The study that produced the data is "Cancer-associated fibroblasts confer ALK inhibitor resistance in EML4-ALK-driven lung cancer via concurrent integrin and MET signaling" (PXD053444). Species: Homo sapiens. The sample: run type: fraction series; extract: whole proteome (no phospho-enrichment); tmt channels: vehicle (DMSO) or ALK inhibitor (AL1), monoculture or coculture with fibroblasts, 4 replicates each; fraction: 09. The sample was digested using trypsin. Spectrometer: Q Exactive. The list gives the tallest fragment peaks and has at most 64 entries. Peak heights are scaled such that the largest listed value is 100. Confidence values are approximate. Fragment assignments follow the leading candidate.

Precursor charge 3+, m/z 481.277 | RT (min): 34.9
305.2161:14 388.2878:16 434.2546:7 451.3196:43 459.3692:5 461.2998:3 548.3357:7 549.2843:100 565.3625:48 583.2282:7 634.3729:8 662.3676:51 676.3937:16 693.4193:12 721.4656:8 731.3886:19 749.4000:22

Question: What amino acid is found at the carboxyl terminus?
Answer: Lysine [K].

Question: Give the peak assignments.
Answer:
y1 +K[TMTpro]: 451.3196
y2 +N: 565.3625
y3 +Q: 693.4193
b1 +[TMTpro]-E: 434.2546
b2 +D: 549.2843
b3 +I: 662.3676
b4 +S: 749.4000
y2-NH3: 548.3357
y3-NH3: 676.3937
b4-H2O: 731.3886
a3: 634.3729
cleaved tag: 305.2161

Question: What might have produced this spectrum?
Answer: [TMTpro]-EDISQNK[TMTpro]
Est. probability: 99%